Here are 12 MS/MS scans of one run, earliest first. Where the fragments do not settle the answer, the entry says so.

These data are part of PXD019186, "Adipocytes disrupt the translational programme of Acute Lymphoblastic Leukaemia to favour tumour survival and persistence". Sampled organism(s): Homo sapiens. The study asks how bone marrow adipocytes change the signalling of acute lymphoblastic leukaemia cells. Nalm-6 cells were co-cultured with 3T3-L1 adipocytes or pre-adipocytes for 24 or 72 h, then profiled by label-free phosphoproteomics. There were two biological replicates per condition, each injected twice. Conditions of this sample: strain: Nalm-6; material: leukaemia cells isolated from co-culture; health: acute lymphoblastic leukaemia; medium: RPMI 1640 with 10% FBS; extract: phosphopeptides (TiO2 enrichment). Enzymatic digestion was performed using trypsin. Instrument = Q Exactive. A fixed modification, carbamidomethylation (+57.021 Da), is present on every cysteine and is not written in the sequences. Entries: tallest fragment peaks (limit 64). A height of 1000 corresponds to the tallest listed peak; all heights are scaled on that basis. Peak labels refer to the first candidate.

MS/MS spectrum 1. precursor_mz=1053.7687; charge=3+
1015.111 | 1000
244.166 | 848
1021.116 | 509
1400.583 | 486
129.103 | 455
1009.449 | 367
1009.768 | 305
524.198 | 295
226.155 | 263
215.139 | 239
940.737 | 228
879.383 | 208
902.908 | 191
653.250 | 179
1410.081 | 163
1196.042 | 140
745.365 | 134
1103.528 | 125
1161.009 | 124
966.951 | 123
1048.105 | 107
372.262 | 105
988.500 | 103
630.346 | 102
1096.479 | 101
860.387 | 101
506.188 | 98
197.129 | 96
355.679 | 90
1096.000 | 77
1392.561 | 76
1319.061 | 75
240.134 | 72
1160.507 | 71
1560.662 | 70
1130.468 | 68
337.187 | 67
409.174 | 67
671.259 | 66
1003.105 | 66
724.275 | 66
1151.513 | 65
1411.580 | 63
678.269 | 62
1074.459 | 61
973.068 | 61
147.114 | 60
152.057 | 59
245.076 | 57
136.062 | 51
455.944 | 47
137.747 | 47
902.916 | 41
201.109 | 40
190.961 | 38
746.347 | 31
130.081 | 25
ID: not identified

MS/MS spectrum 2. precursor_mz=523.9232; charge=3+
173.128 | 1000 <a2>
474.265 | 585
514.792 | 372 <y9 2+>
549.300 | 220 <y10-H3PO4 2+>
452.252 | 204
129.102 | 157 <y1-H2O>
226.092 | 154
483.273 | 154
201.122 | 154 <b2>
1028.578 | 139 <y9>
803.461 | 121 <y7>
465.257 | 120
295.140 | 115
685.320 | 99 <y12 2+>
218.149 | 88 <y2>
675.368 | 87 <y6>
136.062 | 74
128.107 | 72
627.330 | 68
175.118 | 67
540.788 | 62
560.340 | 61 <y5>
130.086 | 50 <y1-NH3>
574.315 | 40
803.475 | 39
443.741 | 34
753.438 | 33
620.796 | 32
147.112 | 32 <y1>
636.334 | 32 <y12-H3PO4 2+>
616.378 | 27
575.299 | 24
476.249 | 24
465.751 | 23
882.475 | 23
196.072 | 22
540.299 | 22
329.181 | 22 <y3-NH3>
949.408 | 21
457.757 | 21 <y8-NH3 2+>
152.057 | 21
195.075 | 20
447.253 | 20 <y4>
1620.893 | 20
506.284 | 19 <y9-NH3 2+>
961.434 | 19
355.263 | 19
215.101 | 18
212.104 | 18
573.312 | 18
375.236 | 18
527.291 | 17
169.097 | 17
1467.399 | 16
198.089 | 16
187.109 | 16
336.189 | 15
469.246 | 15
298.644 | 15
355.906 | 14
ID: SISSS(ph)PQKDLTQAK (90%) or SIS(ph)SSPQKDLTQAK (5%)
Formula: C62H109N18O27P

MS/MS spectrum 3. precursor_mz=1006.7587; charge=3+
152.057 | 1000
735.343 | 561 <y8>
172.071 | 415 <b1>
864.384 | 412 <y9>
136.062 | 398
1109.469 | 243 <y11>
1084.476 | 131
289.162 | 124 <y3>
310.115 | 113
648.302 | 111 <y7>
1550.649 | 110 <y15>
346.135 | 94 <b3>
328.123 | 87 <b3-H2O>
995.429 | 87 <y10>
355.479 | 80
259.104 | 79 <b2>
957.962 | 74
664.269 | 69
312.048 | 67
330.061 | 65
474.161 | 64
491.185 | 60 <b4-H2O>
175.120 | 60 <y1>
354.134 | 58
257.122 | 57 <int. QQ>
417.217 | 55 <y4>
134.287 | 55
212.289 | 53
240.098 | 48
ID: (carb)-QSSYSQQPYNNQGQQQNMESSGSQGGR (40%)

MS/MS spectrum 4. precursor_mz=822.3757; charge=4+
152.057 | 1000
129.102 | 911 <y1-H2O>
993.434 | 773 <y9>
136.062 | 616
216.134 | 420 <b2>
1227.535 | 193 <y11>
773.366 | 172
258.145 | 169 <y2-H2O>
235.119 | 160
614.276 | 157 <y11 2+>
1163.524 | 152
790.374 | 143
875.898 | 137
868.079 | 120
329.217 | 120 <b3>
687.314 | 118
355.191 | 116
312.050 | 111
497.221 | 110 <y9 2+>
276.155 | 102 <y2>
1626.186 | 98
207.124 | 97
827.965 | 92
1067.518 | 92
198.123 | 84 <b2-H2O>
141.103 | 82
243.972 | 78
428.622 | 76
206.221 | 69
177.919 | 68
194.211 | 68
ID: SKIEEPSVVETTHQDS(ph)PLPHPESTTSDEK as its M+2 isotope (25%) or SKIEEPS(ph)VVETTHQDSPLPHPESTTSDEK as its M+2 isotope (20%)

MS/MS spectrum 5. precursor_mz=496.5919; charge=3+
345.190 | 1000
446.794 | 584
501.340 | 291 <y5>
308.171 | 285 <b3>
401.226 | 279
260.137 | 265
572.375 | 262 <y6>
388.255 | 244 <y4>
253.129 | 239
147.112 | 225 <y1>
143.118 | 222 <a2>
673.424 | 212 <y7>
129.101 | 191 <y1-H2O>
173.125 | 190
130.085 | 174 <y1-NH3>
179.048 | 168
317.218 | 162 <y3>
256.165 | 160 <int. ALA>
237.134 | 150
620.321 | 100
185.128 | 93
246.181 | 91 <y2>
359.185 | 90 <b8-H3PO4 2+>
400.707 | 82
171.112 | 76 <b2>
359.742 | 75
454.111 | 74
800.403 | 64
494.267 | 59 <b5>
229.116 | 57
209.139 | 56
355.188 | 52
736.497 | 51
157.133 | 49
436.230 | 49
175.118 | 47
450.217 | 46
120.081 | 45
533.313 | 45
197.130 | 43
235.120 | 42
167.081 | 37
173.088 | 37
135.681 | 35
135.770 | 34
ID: AVHVSGS(ph)PTALAAVK (95%)
Formula: C62H107N18O22P

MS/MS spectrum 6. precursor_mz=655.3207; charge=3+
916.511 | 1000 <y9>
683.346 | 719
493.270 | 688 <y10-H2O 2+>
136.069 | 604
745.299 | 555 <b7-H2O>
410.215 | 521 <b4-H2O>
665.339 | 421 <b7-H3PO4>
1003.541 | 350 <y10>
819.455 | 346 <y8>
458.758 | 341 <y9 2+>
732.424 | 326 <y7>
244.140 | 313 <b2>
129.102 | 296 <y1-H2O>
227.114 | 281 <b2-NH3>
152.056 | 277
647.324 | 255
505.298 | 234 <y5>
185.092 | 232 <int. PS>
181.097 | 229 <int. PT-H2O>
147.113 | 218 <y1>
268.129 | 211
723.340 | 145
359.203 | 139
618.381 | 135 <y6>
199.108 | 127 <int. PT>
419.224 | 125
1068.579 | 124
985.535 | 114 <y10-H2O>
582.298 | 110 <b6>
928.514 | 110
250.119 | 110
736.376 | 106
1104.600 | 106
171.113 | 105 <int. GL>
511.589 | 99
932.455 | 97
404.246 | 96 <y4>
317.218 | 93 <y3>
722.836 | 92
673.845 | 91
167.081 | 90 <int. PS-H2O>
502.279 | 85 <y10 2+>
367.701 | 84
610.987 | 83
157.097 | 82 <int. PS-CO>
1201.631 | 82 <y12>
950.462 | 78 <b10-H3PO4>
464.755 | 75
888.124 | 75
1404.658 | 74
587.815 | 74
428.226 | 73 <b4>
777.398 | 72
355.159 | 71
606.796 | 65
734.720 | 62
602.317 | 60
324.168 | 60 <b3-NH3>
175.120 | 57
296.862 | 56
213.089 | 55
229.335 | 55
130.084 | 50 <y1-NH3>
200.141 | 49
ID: SRPSPGT(ph)PTSPSNLTSGLK (45%) or SRPSPGTPTS(ph)PSNLTSGLK (25%) or SRPSPGTPT(ph)SPSNLTSGLK (20%) or SRPS(ph)PGTPTSPSNLTSGLK (5%)

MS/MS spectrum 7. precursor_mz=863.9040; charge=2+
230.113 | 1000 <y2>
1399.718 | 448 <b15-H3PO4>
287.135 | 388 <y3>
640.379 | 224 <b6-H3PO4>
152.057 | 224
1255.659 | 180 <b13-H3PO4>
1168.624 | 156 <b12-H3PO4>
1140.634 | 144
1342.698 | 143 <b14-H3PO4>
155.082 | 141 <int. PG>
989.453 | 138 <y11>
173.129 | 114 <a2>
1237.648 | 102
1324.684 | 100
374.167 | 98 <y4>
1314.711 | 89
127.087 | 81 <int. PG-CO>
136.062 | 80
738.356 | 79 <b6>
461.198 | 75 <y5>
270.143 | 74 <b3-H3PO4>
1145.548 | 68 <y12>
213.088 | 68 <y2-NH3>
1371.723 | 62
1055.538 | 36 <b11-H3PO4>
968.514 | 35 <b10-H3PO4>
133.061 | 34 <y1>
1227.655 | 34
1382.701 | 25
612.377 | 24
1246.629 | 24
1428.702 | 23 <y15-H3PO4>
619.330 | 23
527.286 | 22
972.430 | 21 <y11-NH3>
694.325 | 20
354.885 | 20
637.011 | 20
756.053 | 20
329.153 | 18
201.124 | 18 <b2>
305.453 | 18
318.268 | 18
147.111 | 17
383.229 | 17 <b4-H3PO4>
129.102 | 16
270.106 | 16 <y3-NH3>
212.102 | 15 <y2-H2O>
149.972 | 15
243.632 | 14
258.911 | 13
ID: SIS(ph)LTRPGSSSLSSGPN (90%)
Formula: C67H116N21O30P

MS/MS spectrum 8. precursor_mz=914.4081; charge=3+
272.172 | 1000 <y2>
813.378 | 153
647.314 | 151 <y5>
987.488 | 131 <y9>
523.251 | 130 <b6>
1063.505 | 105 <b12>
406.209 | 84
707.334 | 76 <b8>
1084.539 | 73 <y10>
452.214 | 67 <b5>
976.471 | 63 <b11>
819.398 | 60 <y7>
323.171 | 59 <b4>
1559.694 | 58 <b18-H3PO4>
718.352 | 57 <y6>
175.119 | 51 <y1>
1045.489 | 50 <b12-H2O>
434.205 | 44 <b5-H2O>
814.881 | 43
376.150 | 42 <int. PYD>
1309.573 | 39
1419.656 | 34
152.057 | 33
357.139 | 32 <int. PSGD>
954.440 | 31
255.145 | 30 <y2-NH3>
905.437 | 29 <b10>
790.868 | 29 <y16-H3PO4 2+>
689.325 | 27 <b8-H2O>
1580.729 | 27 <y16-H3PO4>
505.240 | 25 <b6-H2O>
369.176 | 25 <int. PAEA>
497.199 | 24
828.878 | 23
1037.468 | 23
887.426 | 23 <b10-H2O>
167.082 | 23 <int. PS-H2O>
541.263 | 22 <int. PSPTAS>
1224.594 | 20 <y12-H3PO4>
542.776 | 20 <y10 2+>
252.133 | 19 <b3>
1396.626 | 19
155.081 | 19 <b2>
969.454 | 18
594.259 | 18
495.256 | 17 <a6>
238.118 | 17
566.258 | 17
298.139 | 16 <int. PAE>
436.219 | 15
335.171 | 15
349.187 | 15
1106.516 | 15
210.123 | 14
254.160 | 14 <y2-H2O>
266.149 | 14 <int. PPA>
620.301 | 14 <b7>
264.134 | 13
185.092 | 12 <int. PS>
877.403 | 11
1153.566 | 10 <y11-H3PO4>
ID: PGPAEAPSPTASPSGDAS(ph)PPATAPYDPR (98%)
Formula: C115H174N31O45P

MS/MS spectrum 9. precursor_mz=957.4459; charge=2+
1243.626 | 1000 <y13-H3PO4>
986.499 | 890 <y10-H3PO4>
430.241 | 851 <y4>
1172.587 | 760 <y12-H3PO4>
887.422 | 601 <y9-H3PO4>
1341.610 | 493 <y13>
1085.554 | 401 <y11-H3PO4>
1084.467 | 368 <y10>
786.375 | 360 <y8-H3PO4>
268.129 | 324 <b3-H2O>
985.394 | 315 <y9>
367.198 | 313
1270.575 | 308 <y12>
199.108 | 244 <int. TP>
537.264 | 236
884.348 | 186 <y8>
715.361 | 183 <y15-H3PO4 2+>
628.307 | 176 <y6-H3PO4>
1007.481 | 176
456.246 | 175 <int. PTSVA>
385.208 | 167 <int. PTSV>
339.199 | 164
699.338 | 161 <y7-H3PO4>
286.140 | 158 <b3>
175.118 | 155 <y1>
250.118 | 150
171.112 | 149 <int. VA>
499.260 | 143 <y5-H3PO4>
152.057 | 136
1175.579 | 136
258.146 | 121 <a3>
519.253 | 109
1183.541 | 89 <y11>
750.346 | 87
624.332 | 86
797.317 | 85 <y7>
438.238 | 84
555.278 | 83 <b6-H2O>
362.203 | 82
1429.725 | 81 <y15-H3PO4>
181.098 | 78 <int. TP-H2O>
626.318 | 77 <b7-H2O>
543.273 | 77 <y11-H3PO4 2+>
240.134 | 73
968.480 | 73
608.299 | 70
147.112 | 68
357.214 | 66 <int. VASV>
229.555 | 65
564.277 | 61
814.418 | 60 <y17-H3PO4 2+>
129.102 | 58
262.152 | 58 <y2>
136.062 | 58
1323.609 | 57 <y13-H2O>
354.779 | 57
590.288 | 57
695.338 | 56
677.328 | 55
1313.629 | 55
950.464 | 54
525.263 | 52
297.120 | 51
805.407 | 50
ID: STPTSVASVVTSAES(ph)PASR (99%)
Formula: C75H129N22O34P

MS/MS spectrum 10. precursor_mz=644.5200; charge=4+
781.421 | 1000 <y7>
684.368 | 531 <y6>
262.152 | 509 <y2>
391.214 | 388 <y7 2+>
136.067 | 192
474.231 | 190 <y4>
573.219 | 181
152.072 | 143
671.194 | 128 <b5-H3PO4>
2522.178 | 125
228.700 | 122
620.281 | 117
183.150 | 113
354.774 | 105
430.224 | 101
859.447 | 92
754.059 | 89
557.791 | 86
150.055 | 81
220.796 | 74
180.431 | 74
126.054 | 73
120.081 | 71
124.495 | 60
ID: S(ph)RS(ph)PT(ph)PPSSAGLGSNSAPPIPDSR (35%)

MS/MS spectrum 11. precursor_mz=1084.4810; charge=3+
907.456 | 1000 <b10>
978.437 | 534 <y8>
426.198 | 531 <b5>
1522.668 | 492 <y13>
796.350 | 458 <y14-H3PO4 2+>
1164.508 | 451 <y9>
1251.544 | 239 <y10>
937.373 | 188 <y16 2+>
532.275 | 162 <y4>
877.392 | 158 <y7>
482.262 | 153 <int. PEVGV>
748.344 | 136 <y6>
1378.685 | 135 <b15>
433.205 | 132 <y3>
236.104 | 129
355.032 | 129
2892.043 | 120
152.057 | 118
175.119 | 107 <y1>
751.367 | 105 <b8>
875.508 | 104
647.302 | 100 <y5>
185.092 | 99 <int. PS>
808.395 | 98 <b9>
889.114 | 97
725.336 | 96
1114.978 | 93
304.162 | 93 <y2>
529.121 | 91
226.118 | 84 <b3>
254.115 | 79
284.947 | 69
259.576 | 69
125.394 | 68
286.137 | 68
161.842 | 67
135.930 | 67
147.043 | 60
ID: PGAAEPEVGVPSSLSPSS(ph)PSSSWTETDVEER (95%) or PGAAEPEVGVPSSLSPS(ph)SPSSSWTETDVEER (5%)
Formula: C134H208N35O57P

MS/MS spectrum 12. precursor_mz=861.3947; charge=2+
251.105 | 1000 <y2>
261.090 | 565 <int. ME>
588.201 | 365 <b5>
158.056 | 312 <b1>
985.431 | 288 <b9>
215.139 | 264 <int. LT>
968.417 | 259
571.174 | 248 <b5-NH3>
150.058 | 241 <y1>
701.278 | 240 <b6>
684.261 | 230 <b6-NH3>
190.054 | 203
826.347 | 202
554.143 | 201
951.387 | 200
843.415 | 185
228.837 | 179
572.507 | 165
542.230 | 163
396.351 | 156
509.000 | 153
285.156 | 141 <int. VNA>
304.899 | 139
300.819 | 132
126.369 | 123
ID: (carb)-NNSNDIVNAIMELTM (35%)